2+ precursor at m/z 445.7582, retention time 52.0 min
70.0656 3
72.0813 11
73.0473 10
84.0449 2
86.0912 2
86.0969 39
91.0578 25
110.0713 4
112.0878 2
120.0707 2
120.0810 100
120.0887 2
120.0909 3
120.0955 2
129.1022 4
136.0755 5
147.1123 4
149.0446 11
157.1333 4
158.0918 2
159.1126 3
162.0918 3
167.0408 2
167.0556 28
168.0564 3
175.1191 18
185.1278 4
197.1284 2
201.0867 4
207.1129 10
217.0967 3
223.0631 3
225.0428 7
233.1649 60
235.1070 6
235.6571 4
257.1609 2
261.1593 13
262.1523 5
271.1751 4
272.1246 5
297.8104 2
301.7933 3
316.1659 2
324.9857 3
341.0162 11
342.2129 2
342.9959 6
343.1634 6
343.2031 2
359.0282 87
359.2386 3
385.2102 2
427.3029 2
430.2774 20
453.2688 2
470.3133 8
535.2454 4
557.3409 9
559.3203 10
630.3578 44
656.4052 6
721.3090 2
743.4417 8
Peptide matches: {"FLAEAAIR": "99%"}
Elemental formula: C41H67N11O11; Precursor error: -0.3 ppm; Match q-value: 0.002; Order not shown by the fragments: A6-I7
Ion assignments:
84.0449 → immonium E-H2O
86.0969 → immonium L/I
112.0878 → immonium R-NH3
120.0810 → immonium F
157.1333 → int LA-CO
158.0918 → y1-NH3
175.1191 → y1
185.1278 → int LA
201.0867 → int AE
233.1649 → a2
261.1593 → b2
271.1751 → y2-NH3
272.1246 → int AEA
342.2129 → y3-NH3
343.1634 → int AEAA
359.2386 → y3
385.2102 → int LAEA
430.2774 → y4
559.3203 → y5
630.3578 → y6
743.4417 → y7

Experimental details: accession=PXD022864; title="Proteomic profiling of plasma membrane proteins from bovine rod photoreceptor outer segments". The study covers Bos taurus and Mus musculus. The sample: material: retina serial section; section number: 2. The proteins had been digested by trypsin. MS/MS on Q Exactive HF, fragmentation by HCD.